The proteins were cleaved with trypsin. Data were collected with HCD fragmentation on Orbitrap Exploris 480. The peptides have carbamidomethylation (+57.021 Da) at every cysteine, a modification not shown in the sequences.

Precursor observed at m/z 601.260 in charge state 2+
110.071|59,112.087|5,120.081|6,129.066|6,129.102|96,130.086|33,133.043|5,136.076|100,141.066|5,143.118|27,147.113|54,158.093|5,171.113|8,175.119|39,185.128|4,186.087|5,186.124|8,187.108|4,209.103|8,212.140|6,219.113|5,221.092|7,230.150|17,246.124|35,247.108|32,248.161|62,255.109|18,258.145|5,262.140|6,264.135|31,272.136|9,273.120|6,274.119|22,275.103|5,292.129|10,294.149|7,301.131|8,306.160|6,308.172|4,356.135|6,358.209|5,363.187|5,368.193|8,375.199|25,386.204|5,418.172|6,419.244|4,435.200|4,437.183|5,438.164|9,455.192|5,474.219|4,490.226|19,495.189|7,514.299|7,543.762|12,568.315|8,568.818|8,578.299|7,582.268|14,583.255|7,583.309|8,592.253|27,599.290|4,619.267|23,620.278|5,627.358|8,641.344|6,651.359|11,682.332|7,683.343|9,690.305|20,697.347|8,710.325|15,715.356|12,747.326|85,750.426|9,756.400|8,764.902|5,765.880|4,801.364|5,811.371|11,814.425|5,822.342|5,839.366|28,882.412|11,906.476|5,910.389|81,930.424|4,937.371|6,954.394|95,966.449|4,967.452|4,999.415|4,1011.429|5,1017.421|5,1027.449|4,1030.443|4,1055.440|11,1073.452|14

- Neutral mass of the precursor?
  It is 1200.505 Da, since (m/z − 1.00728) × 2 gives that value.

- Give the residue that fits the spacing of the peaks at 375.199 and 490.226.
  They sit 115.027 apart, and that matches aspartate (D) (residue mass 115.027).

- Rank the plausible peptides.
  * QYYGAEDAER	99%

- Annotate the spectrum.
  y1 (175.119), y3 (375.199), y4 (490.226), y5 (619.267), y6 (690.305), y7 (747.326), y8 (910.389), y9 (1073.452), b2 (292.129), b3 (455.192), b5 (583.255), y1-NH3 (158.093), y5-H2O++ (301.131), y9-H2O (1055.440), b2-H2O (274.119), b2-NH3 (275.103), b3-H2O (437.183), b3-NH3 (438.164), b4-NH3 (495.189), a2 (264.135), precursor-H2O++ (592.253), Imm-R-NH3 (112.087), Imm-Y (136.076)